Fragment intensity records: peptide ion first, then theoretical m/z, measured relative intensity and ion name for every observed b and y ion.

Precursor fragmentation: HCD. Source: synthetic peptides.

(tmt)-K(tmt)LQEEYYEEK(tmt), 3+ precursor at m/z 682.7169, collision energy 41
294.218,230 "b1++"
350.760,190 "b2++"
376.276,470 "y1+"
414.789,460 "b3++"
479.310,530 "b4++"
505.318,400 "y2+"
543.832,1000 "b5++"
587.428,240 "b1+"
625.363,340 "b6++"
634.361,460 "y3+"
700.512,90 "b2+"
706.895,100 "b7++"
771.416,80 "b8++"
797.424,350 "y4+"
828.571,120 "b3+"
957.613,120 "b4+"
960.488,190 "y5+"
1086.656,170 "b5+"
1089.530,80 "y6+"
1218.573,50 "y7+"
1249.719,80 "b6+"
1346.631,30 "y8+"
1412.783,20 "b7+"
1459.715,60 "y9+"
1541.825,30 "b8+"

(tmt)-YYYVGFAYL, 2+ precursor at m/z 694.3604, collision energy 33
132.102,30 "y1+"
295.165,340 "y2+"
366.202,10 "y3+"
393.234,60 "b1+"
556.297,120 "b2+"
719.360,320 "b3+"
818.429,240 "b4+"
875.450,1000 "b5+"
1022.518,460 "b6+"
1093.556,520 "b7+"
1256.619,20 "b8+"

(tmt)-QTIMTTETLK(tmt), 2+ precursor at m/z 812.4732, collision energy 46
358.229,1000 "b1+"
376.276,500 "y1+"
459.276,780 "b2+"
489.360,120 "y2+"
572.361,280 "b3+"
590.407,90 "y3+"
703.401,160 "b4+"
719.450,30 "y4+"
804.449,40 "b5+"
905.496,20 "b6+"
921.545,10 "y6+"
1034.539,20 "b7+"

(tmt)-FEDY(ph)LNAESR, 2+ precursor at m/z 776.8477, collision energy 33
175.119,330 "y1+"
262.151,1000 "y2+"
377.239,280 "b1+"
391.194,110 "y3+"
462.231,140 "y4+"
506.281,220 "b2+"
576.274,70 "y5+"
621.308,580 "b3+"
689.358,50 "y6+"
864.338,200 "b4+"
932.387,310 "y7+"
977.422,130 "b5+"
1047.414,100 "y8+"
1091.465,140 "b6+"
1162.502,110 "b7+"
1176.457,60 "y9+"
1291.545,220 "b8+"

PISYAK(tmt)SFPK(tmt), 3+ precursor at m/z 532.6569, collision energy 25
211.144,200 "b2+"
237.168,20 "y2++"
298.176,90 "b3+"
376.276,60 "y1+"
445.271,180 "b6++"
461.239,20 "b4+"
473.328,1000 "y2+"
488.787,100 "b7++"
532.277,20 "b5+"
562.321,180 "b8++"
568.366,150 "y6++"
620.397,60 "y3+"
649.897,140 "y7++"
693.413,990 "y8++"
707.429,120 "y4+"
749.955,110 "y9++"

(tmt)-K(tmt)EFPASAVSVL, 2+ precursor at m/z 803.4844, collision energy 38
132.102,10 "y1+"
231.170,50 "y2+"
516.318,240 "b5++"
559.834,730 "b6++"
587.428,40 "b1+"
595.353,1000 "b7++"
644.887,440 "b8++"
688.403,310 "b9++"
716.471,70 "b2+"
737.937,10 "b10++"
863.539,80 "b3+"
1031.629,30 "b5+"
1118.661,40 "b6+"
1189.698,70 "b7+"
1288.767,20 "b8+"
1375.799,10 "b9+"

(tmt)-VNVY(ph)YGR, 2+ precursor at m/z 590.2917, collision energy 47
175.119,800 "y1+"
232.140,280 "y2+"
329.239,360 "b1+"
395.204,140 "y3+"
443.282,1000 "b2+"
542.350,700 "b3+"
638.233,60 "y4+"
737.302,110 "y5+"
785.380,140 "b4+"
851.345,120 "y6+"

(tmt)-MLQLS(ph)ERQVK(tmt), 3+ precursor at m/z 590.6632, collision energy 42
361.211,590 "b1+"
376.276,1000 "y1+"
380.256,320 "y4++"
444.777,180 "y5++"
474.295,520 "b2+"
475.344,380 "y2+"
602.353,530 "b3+"
603.403,300 "y3+"
715.437,90 "b4+"